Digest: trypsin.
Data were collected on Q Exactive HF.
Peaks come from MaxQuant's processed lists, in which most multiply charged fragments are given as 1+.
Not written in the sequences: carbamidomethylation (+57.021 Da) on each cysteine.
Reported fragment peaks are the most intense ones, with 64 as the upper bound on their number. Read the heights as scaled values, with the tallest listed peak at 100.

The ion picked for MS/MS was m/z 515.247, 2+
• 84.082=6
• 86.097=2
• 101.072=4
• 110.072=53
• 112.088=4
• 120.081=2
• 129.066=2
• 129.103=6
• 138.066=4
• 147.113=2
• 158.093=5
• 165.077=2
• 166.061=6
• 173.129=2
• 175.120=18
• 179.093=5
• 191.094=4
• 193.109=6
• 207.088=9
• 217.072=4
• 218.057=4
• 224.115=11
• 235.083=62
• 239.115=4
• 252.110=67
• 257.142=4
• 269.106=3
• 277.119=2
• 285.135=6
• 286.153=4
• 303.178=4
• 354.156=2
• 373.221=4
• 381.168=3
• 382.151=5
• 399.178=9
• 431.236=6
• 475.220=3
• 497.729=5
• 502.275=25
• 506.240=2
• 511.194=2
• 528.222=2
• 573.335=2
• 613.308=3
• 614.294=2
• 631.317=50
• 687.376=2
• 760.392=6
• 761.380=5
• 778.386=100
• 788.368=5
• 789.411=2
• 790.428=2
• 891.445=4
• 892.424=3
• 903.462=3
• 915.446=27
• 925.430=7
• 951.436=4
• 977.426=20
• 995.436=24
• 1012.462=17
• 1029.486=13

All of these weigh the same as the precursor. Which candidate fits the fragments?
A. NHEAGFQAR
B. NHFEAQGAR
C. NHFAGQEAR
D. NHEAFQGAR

NHFEAQGAR, candidate B. For the b and y ions, the match counts are 4 for A, 10 for B, 6 for C and 6 for D.

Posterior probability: 99%
Explained peaks: imm(Q) = 101.072; imm(H) = 110.072; imm(R-NH3) = 112.088; imm(F) = 120.081; internal-GA = 129.066; y1-NH3 = 158.093; y1 = 175.120; a2 = 224.115; b2-NH3 = 235.083; b2 = 252.110; internal-HF-CO = 257.142; internal-FE = 277.119; internal-HF = 285.135; y3-NH3 = 286.153; y3 = 303.178; b3-H2O = 381.168; b3-NH3 = 382.151; b3 = 399.178; y4 = 431.236; y5 = 502.275; parent-H2O²⁺ = 506.240; b4-NH3 = 511.194; b4 = 528.222; y6-H2O = 613.308; y6-NH3 = 614.294; y6 = 631.317; y7 = 778.386; y8 = 915.446; parent = 1029.486